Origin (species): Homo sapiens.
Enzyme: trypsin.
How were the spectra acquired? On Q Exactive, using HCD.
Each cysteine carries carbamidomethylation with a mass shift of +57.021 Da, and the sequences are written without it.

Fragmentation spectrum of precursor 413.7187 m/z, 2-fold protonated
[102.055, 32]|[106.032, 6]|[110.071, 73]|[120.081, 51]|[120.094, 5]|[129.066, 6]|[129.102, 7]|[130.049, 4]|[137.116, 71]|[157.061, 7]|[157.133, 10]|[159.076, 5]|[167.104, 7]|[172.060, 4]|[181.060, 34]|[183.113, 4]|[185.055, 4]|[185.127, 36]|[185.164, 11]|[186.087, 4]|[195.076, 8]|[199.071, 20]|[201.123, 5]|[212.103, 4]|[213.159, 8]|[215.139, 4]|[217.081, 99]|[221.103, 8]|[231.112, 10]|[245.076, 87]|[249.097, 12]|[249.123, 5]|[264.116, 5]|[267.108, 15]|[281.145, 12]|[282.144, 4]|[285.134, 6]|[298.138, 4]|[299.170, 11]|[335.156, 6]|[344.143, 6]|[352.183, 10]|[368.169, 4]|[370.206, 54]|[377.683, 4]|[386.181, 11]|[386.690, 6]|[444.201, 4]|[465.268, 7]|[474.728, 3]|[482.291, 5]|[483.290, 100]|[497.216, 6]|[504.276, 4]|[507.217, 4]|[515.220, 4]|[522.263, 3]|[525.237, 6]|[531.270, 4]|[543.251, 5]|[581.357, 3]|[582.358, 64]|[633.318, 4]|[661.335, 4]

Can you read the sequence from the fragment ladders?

The precursor's neutral mass is 825.423 Da, given m/z 413.7187 and charge 2+.

Take water plus a proton (19.018) as the start and read the y series from the C-terminus:
y1 185.127: +166.109 = R(+10.01)
y2 299.170: +114.043 = N
y3 370.206: +71.036 = A
y4 483.290: +113.084 = L/I
y5 582.358: +99.068 = V
Step from the final y ion to the whole peptide (MH+): 244.07 = a gap (could be D + E, or M(+15.99) + P, in either order)

The b ions, taken from the N-terminus, build up from a proton (1.007):
b2 245.076: +244.069 = a gap (could be D + E, or M(+15.99) + P, in either order)
b3 344.143: +99.067 = V

These steps get as far as [gap 244.069]VLANR(+10), leaving the gaps open. Mass does not tell L from I, so L stands for either.

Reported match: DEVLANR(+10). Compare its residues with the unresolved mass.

244.069 = DE (calculated 244.070)
Whole peptide: calculated 825.422 Da, measured 825.423.

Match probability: 0.98
Annotation:
ion	m/z
imm E	102.055
y1	185.127
VL-CO internal	185.164
AN internal	186.087
VL internal	213.159
a2	217.081
b2	245.076
y2-NH3	282.144
y2	299.170
b3	344.143
y3	370.206
y4	483.290
y5	582.358